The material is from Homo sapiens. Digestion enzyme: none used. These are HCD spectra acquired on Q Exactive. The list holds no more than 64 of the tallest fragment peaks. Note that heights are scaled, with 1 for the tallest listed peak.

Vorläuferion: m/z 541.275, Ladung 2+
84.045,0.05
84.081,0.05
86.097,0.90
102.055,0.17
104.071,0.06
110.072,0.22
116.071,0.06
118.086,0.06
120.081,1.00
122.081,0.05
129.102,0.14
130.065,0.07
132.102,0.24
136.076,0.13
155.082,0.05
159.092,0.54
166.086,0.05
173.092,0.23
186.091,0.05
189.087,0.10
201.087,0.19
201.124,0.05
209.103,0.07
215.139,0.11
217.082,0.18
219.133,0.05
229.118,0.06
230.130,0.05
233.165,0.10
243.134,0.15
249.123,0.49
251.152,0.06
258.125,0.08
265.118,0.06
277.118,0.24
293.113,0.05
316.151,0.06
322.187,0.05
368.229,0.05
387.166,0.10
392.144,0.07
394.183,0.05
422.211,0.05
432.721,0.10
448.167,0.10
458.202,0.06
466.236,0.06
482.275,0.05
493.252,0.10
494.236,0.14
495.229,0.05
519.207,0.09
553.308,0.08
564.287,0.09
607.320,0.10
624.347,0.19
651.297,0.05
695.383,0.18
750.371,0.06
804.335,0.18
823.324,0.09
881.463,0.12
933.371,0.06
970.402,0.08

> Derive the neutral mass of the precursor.
A neutral mass of 1080.535 Da follows from (m/z − 1.00728) × 2.

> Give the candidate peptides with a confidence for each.
AEWAAANHVL 99%

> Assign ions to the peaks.
84.045 [imm(E-H2O)]; 86.097 [imm(L/I)]; 102.055 [imm(E)]; 110.072 [imm(H)]; 132.102 [y1+]; 159.092 [imm(W)]; 173.092 [a2+]; 201.087 [b2+]; 368.229 [y3+]; 387.166 [b3+]; 394.183 [AANH internal]; 422.211 [ANHV internal]; 432.721 [y8-NH3++]; 458.202 [b4+]; 482.275 [y4+]; 553.308 [y5+]; 607.320 [y6-NH3+]; 624.347 [y6+]; 695.383 [y7+]; 881.463 [y8+]

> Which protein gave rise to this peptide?
Probable E3 ubiquitin-protein ligase HERC1 (HERC1, Q15751), residues 3820 to 3829.

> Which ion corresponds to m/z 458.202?
m/z 458.202 = b4+; the first 4 residues (AEWA), charge 1+.

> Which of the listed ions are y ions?
y1, y3, y4, y5, y6, y7 and y8.